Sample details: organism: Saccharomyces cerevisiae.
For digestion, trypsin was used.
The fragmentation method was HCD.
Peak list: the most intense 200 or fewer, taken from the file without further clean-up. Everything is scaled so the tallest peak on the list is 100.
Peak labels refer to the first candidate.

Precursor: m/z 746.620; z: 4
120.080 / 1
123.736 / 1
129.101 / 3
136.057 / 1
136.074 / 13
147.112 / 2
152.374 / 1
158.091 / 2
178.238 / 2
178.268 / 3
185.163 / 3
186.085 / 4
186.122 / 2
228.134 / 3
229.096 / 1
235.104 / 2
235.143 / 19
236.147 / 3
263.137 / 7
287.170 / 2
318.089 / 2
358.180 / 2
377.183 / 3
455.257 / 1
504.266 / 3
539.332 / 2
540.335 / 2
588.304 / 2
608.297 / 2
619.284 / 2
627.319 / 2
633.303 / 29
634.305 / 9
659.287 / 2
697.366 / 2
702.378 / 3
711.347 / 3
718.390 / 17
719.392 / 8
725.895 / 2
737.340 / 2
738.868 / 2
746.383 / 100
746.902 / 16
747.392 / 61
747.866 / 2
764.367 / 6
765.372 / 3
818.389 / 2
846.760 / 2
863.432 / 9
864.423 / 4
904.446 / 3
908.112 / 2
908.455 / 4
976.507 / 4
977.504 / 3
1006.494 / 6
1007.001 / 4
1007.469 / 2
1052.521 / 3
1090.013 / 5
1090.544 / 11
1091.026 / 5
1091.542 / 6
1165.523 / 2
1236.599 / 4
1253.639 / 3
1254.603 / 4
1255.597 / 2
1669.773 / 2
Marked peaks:
mz,ion
147.112,y(1) +K
764.367,y(6)
863.432,y(7) +V
976.507,y(8) +I
1090.544,y(9) +N
1253.639,y(10) +Y
627.319,y(10)++
1669.773,y(14)
1090.013,y(19)++
263.137,b(2) +YV
377.183,b(3) +N
908.112,b(25)+++
129.101,y(1)-H2O
1236.599,y(10)-NH3
1052.521,b(20)-NH3++
235.143,a(2)
158.091,int NA-CO
186.085,int NA
228.134,int NI
287.170,int TGK
136.074,immonium Y
236.147,a(2) isotope
765.372,y(6) isotope
908.455,b(25)+++ isotope
977.504,y(8) isotope
1091.542,y(9) isotope
Shortlist:
1. YVNAATGKPAPMISDDVYNIVMENKDK, probability 0.90
Mods: none; Elemental formula: C130H207N33O43S2; Backbone bonds with an ion: 11 of 26; Measured neutral mass: 2982.451 Da